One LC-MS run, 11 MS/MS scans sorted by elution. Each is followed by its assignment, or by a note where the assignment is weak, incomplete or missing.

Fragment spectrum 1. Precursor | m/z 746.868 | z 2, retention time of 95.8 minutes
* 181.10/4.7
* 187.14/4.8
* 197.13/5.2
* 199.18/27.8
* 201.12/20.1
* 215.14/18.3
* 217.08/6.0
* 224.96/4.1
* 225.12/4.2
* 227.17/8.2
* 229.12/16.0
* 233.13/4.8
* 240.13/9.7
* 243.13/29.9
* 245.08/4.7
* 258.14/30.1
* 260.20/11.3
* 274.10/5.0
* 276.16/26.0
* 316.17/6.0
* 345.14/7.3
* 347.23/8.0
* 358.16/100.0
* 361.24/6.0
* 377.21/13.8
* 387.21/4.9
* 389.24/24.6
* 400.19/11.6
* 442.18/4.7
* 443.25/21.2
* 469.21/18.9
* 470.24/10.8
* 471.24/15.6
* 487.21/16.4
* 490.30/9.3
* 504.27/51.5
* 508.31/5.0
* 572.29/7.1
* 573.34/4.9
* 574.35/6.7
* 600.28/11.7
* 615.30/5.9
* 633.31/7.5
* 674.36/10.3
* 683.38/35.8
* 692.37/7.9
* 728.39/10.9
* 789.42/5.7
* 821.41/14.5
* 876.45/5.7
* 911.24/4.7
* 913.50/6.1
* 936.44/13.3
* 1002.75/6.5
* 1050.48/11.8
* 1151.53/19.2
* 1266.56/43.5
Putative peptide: ILDTNDEW(ox)ITTR - 90%
Assigned peaks:
199.18  a2
227.17  b2
377.21  y3
443.25  b4
490.30  y4
674.36  y5-H2O
692.37  y5
821.41  y6
936.44  y7
1050.48  y8
1151.53  y9
1266.56  y10

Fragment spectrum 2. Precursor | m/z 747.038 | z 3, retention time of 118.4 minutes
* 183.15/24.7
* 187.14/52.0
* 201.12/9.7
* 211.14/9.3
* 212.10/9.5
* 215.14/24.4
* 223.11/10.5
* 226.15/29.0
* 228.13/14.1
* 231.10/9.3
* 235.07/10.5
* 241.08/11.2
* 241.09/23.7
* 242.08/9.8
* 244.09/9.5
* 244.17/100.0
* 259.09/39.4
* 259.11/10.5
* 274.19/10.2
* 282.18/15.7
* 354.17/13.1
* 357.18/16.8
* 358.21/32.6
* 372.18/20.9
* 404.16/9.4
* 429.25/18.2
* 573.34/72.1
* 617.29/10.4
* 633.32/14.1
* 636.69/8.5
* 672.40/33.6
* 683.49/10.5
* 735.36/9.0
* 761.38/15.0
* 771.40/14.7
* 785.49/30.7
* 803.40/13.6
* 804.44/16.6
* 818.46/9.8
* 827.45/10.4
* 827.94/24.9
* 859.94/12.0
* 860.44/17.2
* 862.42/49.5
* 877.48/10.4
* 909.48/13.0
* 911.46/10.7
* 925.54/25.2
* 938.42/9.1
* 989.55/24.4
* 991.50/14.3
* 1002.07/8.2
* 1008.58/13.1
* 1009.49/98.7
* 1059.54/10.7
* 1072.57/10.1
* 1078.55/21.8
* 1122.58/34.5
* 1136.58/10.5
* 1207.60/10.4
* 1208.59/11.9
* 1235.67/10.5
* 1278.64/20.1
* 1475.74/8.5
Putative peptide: NGSYVLHRPLFM(ox)YTN(deam)GQPK - 80%; something else - 20%
Assigned peaks:
226.15  y2-H2O
241.09  b3-H2O
242.08  b3-NH3
244.17  y2
259.11  b3
404.16  b4-H2O
429.25  y4
617.29  b6-NH3
771.40  y13-CH4SO²⁺
803.40  y13²⁺
827.94  y14-CH4SO²⁺
859.94  y14²⁺
860.44  y14²⁺ isotope
877.48  y15-CH4SO²⁺
909.48  y15²⁺

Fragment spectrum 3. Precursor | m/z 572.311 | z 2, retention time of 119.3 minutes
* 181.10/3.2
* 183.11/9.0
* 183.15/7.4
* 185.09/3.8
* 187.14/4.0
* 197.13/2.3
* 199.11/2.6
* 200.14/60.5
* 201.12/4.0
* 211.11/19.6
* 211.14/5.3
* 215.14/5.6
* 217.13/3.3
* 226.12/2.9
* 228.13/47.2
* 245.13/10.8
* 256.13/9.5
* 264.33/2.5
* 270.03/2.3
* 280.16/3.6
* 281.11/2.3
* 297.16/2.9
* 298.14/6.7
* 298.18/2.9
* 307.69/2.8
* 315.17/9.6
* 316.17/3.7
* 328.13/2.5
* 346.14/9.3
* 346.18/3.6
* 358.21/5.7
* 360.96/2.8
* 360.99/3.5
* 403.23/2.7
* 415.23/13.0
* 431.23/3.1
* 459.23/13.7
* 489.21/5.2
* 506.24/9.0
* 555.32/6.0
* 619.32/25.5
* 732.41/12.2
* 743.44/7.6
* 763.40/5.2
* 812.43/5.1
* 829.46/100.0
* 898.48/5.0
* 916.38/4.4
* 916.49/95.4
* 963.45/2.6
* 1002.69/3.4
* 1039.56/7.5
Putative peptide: NLSPLLW(ox)ER - 70%; something else - 30%
Assigned peaks:
183.11  LS-H2O internal
183.15  PL-CO internal
185.09  SP internal
200.14  a2
201.12  LS internal
211.11  b2-NH3
211.14  PL internal
228.13  b2
280.16  LSP-H2O internal
297.16  b3-H2O
298.14  b3-NH3
298.18  LSP internal
315.17  b3
316.17  LW(ox) internal
415.23  y6²⁺
489.21  y3-NH3
506.24  y3
619.32  y4
732.41  y5
812.43  y6-NH3
829.46  y6
898.48  y7-H2O
916.49  y7

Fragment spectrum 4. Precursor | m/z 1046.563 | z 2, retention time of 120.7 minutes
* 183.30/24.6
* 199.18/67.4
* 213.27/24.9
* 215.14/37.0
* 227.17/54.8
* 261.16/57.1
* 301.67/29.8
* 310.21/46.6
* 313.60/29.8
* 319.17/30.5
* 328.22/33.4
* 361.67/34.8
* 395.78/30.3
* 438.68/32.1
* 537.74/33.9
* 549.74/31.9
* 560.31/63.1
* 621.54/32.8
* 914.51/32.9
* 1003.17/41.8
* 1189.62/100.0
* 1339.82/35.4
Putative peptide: IITLEM(ox)GKPFSQAVAEVNK picked at isotope +1 - 90%
Assigned peaks:
199.18  a2
215.14  IT internal
227.17  b2
261.16  y2
310.21  b3-H2O
328.22  b3
560.31  y5
1189.62  y11

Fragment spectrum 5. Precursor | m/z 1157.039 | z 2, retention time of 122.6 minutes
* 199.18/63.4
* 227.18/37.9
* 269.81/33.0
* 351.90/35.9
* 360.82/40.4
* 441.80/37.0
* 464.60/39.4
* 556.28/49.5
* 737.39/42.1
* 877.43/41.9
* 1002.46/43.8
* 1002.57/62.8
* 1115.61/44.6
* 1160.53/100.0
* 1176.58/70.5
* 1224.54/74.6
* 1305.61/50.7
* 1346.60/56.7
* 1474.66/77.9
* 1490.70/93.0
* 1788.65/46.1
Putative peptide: LIEDGFFGQESNHTTYNLAR picked at isotope +1 - 75%; LIEDGFFGQ(deam)ESNHTTYNLAR - 15%
Deamidation and a 13C precursor both add about 1 Da.
Assigned peaks (top candidate):
199.18  a2
227.18  b2
737.39  y6
1176.58  y10
1305.61  y11
1474.66  b13
1490.70  y13

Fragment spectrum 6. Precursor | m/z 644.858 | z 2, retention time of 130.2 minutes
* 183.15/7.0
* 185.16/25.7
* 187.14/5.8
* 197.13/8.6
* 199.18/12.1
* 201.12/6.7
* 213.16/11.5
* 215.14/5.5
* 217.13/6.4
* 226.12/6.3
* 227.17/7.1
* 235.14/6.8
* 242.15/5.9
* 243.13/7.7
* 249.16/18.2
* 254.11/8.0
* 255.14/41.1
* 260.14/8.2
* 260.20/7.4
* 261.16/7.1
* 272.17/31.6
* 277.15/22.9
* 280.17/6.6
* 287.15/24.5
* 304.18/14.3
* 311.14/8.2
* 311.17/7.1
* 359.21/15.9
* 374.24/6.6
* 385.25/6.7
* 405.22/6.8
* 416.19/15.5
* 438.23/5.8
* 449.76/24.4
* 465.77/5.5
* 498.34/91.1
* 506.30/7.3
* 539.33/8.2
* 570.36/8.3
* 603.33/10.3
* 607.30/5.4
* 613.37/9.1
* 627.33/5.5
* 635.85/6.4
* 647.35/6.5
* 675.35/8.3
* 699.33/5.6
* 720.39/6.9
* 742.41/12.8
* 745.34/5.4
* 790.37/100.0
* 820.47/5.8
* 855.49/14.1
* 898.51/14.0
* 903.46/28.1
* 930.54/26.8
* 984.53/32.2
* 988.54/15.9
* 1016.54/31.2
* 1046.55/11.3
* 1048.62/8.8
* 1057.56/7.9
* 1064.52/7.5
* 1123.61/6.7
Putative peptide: FRELEDILPR picked at isotope +1 - 99%
Assigned peaks:
199.18  IL-CO internal
215.14  EL-CO internal
227.17  IL internal
243.13  EL internal
255.14  y2-NH3
272.17  y2
287.15  b2-NH3
304.18  b2
385.25  y3
405.22  a3
416.19  b3-NH3
498.34  y4
613.37  y5
635.85  p-NH3²⁺
647.35  a5
675.35  b5
742.41  y6
790.37  b6
855.49  y7
903.46  b7
984.53  y8
988.54  a8
1016.54  b8
1123.61  y9-NH3

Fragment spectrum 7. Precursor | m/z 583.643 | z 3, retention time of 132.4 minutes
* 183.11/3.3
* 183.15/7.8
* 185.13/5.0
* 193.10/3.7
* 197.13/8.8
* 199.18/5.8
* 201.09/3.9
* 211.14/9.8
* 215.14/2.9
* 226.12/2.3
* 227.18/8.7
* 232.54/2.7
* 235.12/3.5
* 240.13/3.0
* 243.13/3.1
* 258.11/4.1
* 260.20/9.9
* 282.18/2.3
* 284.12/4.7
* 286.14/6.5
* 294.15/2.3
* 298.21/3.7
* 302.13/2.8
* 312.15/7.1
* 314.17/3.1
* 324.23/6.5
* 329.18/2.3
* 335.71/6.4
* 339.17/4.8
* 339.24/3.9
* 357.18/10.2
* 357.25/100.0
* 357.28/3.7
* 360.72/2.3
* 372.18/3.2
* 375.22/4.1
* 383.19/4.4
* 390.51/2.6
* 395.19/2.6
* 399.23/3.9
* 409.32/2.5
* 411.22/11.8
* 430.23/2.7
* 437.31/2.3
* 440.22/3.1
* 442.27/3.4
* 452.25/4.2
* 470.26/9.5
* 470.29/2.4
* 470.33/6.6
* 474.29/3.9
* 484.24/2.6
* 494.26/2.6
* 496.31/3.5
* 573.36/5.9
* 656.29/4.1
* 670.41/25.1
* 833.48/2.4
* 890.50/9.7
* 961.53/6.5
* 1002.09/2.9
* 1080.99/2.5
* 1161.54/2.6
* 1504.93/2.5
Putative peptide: ESIAEGSLAGYPVVDLK picked at isotope +1 - 99%
Assigned peaks:
258.11  AEG internal
260.20  y2
312.15  b3-H2O
314.17  IAE internal
329.18  GSLA internal
335.71  y6²⁺
375.22  y3
383.19  b4-H2O
411.22  PVVD internal
474.29  y4
573.36  y5
656.29  b7-H2O
670.41  y6
833.48  y7
890.50  y8
961.53  y9

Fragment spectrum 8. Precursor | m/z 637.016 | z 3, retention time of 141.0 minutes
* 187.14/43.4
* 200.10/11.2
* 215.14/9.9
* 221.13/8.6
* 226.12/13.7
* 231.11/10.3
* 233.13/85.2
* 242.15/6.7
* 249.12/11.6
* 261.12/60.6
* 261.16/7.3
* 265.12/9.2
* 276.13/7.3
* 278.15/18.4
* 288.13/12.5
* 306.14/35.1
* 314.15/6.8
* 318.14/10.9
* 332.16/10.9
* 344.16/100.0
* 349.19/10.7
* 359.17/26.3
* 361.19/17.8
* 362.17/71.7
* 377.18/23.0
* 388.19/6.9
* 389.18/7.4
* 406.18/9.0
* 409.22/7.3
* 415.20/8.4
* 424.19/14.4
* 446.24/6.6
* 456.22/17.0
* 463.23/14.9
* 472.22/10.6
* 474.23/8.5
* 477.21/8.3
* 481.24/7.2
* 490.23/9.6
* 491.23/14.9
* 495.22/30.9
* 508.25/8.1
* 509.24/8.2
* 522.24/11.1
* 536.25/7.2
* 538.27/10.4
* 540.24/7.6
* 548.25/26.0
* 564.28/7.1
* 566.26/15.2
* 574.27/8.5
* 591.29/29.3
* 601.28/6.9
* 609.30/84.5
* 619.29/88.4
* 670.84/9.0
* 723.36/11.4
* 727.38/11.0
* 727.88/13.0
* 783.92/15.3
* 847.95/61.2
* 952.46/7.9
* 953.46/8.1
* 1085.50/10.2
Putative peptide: TLGALLVRPAS(-h2o)AFPDGEGR - 20%; TLGALLVRPASAFPD(-h2o)GEGR - 10%; something else - 70%
Too few site-determining ions to place the modification firmly.
Assigned peaks (top candidate):
187.14  a2
215.14  b2
242.15  LGA internal
288.13  S(-h2o)AF internal
344.16  y3-NH3
359.17  AS(-h2o)AF internal
361.19  y3
389.18  y7²⁺
456.22  PAS(-h2o)AF internal
670.84  y13²⁺
727.38  y14²⁺
727.88  y14²⁺ isotope
783.92  y15²⁺
847.95  y17²⁺
1085.50  y11

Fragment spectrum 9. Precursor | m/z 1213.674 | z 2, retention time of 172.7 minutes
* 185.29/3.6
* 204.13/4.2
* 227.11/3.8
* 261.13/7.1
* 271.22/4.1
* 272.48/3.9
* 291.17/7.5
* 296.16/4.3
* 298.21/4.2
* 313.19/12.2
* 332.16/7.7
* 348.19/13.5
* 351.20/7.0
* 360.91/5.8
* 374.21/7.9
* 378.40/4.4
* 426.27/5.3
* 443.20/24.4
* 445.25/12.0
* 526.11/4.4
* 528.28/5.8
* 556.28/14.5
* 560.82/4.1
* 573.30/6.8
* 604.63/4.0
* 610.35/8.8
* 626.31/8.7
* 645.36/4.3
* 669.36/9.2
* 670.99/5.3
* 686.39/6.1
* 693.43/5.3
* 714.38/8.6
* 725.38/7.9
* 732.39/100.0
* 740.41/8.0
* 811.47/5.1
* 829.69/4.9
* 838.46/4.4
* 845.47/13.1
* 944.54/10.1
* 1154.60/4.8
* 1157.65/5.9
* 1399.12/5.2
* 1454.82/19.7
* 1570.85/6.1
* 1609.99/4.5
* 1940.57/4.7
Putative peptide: QALM(ox)LLAVDPSLGGVVIPSTVGSGK picked at isotope +1 - 90%
Assigned peaks:
204.13  y2
261.13  LM(ox) internal
291.17  y3
296.16  b3-NH3
298.21  LLA internal
313.19  b3
332.16  ALM(ox) internal
348.19  y4
374.21  LM(ox)L internal
443.20  b4-NH3
445.25  ALM(ox)L internal
556.28  b5-NH3
573.30  b5
669.36  b6-NH3
686.39  b6
693.43  b7-CH4SO
714.38  y8-H2O
732.39  y8
740.41  b7-NH3
845.47  y9
944.54  y10
1157.65  y13
1454.82  y16

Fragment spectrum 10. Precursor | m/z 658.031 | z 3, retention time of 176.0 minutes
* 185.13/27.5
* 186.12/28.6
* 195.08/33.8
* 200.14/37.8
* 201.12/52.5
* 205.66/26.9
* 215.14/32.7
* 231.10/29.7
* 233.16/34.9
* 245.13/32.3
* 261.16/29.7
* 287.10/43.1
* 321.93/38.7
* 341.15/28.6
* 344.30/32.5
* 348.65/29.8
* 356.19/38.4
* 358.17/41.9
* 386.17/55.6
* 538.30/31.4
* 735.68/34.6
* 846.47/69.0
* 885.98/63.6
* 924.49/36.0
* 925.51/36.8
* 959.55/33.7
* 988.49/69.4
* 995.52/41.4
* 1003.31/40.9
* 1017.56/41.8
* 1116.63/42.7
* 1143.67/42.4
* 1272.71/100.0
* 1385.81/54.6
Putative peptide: SLGDNVIEAIINQSEKIK picked at isotope +1 - 90%
Assigned peaks:
201.12  b2
287.10  GDN internal
356.19  INQ internal
386.17  GDNV internal
846.47  y7
885.98  y16²⁺
959.55  y8
1143.67  y10
1272.71  y11

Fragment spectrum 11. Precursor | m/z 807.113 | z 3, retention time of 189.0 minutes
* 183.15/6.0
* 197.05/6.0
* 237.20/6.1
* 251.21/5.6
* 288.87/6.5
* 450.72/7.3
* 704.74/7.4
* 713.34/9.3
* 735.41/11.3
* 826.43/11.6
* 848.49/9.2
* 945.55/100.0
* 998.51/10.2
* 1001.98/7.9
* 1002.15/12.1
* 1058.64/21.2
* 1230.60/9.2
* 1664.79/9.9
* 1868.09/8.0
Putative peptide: KTDEAPALATYSLLPIIQAFTR - 90%
Assigned peaks:
713.34  b7
735.41  y6
826.43  b8
848.49  y7
945.55  y8
998.51  b10
1058.64  y9
1230.60  b12-H2O

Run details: Sample from Chlorobaculum tepidum TLS. Sample details: material: whole cell lysate; time: 40 hours post incubation. Digestion enzyme: trypsin. The spectra were recorded with HCD fragmentation.